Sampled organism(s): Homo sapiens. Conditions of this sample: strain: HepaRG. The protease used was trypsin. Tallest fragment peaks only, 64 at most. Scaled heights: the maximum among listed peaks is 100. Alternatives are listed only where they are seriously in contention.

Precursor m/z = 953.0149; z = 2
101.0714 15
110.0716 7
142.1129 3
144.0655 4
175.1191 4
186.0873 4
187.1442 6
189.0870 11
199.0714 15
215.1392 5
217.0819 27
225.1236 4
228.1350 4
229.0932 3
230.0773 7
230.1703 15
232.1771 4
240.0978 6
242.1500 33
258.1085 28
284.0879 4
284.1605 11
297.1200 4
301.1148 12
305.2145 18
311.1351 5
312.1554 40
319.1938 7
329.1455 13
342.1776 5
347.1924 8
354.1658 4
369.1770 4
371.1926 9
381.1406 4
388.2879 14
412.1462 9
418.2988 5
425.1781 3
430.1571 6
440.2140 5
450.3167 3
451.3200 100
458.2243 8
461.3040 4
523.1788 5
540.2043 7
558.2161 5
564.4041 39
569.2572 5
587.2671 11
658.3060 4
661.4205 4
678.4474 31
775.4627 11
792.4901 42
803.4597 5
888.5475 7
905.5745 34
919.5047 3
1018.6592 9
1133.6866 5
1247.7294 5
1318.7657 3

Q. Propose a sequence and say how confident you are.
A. DTLQEANDILNNLK(+304.21) (prob. 0.99)

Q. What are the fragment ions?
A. 101.0714 imm Q; 186.0873 AN internal; 187.1442 TL-CO internal; 189.0870 a(2); 199.0714 b(2)-H2O; 215.1392 TL internal; 217.0819 b(2); 228.1350 LN internal; 229.0932 NN internal; 230.0773 ND internal; 240.0978 QE-H2O internal; 242.1500 LQ internal; 258.1085 QE internal; 301.1148 AND internal; 305.2145 whole tag; 311.1351 QEA-H2O internal; 312.1554 b(3)-H2O; 329.1455 QEA internal; 342.1776 LNN internal; 371.1926 LQE internal; 430.1571 EAND internal; 440.2140 b(4)-H2O; 451.3200 y(1); 458.2243 b(4); 564.4041 y(2); 569.2572 b(5)-H2O; 587.2671 b(5); 658.3060 b(6); 661.4205 y(3)-NH3; 678.4474 y(3); 775.4627 y(4)-NH3; 792.4901 y(4); 888.5475 y(5)-NH3; 905.5745 y(5); 1018.6592 y(6); 1133.6866 y(7); 1247.7294 y(8); 1318.7657 y(9)

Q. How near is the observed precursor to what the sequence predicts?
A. With a calculated m/z of 953.0161, the error comes to -1.2 ppm.

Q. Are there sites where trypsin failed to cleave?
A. No missed cleavages.